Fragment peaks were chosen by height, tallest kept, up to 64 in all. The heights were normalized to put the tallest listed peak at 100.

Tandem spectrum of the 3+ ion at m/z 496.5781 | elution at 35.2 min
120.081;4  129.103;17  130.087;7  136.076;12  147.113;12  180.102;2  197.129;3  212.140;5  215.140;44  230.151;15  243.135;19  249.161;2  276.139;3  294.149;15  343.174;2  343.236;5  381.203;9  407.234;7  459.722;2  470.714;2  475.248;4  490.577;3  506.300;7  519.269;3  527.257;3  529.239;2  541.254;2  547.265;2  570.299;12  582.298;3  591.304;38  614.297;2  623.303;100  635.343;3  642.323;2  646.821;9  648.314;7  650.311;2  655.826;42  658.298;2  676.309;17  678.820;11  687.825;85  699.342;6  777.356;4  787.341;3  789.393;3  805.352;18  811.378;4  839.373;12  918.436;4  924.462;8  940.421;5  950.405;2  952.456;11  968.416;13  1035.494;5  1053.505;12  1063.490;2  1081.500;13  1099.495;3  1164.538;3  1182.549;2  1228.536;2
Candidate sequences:
- LEGRE(+57.02)FEYLM(+15.99)K: 0.70
- anything else: 0.30
Interpreted peaks: 120.081 = immonium F; 129.103 = y1-H2O; 130.087 = y1-NH3; 136.076 = immonium Y; 147.113 = y1; 215.140 = a2; 230.151 = y2-CH4SO; 243.135 = b2; 276.139 = y2-H2O; 294.149 = y2; 343.174 = int(RE(+57.02)); 343.236 = y3-CH4SO; 407.234 = y3; 459.722 = b7++; 475.248 = precursor-CH4SO+++; 490.577 = precursor-H2O+++; 506.300 = y4-CH4SO; 529.239 = int(EGRE(+57.02)); 541.254 = b8++; 547.265 = int(GRE(+57.02)F); 570.299 = y4; 591.304 = y9-CH4SO++; 614.297 = y9-H2O++; 623.303 = y9++; 635.343 = y5-CH4SO; 642.323 = b5; 655.826 = y10-CH4SO++; 678.820 = y10-H2O++; 687.825 = y10++; 699.342 = y5; 789.393 = b6; 918.436 = b7; 1053.505 = a8; 1063.490 = b8-H2O; 1081.500 = b8

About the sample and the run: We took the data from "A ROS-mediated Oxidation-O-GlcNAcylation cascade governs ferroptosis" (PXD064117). Material from Homo sapiens was analysed. The proteins had been digested by trypsin. Run on Orbitrap Fusion Lumos, fragmented with HCD.